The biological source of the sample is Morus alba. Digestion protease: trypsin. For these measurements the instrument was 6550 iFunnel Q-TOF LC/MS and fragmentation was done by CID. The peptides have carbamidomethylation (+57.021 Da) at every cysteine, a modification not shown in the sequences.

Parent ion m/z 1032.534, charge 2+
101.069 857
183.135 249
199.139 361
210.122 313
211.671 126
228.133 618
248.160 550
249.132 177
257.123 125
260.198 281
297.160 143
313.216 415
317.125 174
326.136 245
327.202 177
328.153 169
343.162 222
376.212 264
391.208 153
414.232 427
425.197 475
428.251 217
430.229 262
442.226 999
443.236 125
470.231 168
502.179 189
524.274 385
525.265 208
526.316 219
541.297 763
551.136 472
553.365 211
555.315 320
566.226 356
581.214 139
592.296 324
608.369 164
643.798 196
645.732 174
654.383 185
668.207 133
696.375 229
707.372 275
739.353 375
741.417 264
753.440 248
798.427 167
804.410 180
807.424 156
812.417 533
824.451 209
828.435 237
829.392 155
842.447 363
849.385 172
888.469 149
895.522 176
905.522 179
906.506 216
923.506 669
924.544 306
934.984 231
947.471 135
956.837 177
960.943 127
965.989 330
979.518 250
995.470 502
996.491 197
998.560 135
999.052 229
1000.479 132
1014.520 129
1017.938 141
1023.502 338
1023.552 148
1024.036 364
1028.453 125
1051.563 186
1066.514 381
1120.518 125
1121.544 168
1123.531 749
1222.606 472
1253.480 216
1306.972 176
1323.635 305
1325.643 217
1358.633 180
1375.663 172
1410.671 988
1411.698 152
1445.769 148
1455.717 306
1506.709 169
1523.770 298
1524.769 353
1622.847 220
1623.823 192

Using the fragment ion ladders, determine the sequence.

The neutral mass calculated from the precursor m/z 1032.534 and charge 2+ is 2063.053 Da.

y fragments, read from the C-terminus, starting with one water and one proton (19.018):
y2 248.160: +229.142 = a gap (could be K + T, in either order)
y3 376.212: +128.052 = Q
y5 592.296: +216.084 = a gap (could be D + T, or E + S, in either order)
y6 739.353: +147.057 = F
y8 995.470: +256.117 = tentatively Q + Q
y9 1066.514: +71.044 = A
y10 1123.531: +57.017 = G
y11 1222.606: +99.075 = V
y12 1323.635: +101.029 = T
y13 1410.671: +87.036 = S
y14 1523.770: +113.099 = L/I
y15 1622.847: +99.077 = V
Delta mass, final y ion to intact peptide (MH+): 441.21 = residues not identified by this step

b series | from N-terminus | start H+ (1.007):
b2 228.133: +227.126 = a gap (could be A + R, or L/I + N, or Q + V, in either order)
b3 343.162: +115.029 = D
b4 442.226: +99.064 = V
b5 541.297: +99.071 = V
b6 654.383: +113.086 = L/I
b7 741.417: +87.034 = S
b8 842.447: +101.030 = T

Result: <gap 227.126>DVVLSTVGA<gap 256.117>F<gap 216.084>Q<gap 229.142>, incomplete where a mass is shown. Any L could be I.

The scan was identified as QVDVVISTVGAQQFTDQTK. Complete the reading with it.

The gap of 227.126 is QV, calculated 227.127.
The gap of 256.117 is QQ, calculated 256.117.
The gap of 216.084 is TD, calculated 216.075.
The gap of 229.142 is TK, calculated 229.143.
Whole peptide: calculated 2063.053 Da, measured 2063.053.

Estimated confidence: very strong, 99%
Interpreted peaks:
- b4, 442.226
- y13, 1410.671
- a1, 101.069
- b5, 541.297
- y10, 1123.531
- b9-18, 923.506
- b2, 228.133
- y2, 248.160
- y8, 995.470
- b4-17, 425.197
- y11, 1222.606
- a4, 414.232
- b5-17, 524.274
- y9, 1066.514
- y6, 739.353
- parent-17^2, 1024.036
- b8, 842.447
- y14 iso1, 1524.769
- y5, 592.296
- b2-18, 210.122
- y12, 1323.635
- y14, 1523.770
- b7, 741.417
- y3, 376.212
- b3-17, 326.136
- b3, 343.162
- y15, 1622.847
- b8-18, 824.451
- b11-18, 1051.563
- b6, 654.383
- b10, 998.560
- internal QQ, 257.123